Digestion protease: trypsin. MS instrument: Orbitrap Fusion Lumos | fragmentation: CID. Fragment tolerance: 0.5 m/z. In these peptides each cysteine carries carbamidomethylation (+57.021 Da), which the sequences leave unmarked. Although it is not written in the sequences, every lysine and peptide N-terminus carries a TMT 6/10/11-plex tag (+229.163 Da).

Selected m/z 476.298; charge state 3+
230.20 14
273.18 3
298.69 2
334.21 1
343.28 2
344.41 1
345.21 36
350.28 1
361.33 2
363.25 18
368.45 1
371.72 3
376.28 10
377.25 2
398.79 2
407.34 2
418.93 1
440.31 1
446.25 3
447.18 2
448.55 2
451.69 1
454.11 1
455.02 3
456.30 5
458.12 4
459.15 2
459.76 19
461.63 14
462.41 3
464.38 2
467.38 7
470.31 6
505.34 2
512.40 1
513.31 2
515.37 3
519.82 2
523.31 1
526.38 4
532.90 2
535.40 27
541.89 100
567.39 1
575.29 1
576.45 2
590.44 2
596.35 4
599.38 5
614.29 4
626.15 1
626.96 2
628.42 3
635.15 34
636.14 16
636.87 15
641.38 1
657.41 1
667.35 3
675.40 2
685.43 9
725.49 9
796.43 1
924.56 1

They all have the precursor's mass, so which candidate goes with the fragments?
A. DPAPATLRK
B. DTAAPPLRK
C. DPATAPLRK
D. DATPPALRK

Answer: C, DPATAPLRK. A count of matched b and y ions gives 6 for A, 8 for B, 10 for C and 7 for D.

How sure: 0.99
Labelled peaks: 343.28: b5²⁺, 345.21: b1, 363.25: y4-NH3²⁺ or y4-H2O²⁺, 371.72: y4²⁺, 376.28: y1, 377.25: y1 13C, 407.34: y5²⁺, 458.12: y6²⁺, 513.31: b3, 515.37: y2-NH3, 526.38: b8²⁺, 541.89: y8²⁺, 596.35: b4-H2O, 614.29: b4, 628.42: y3-NH3, 667.35: b5-H2O, 685.43: b5, 725.49: y4-NH3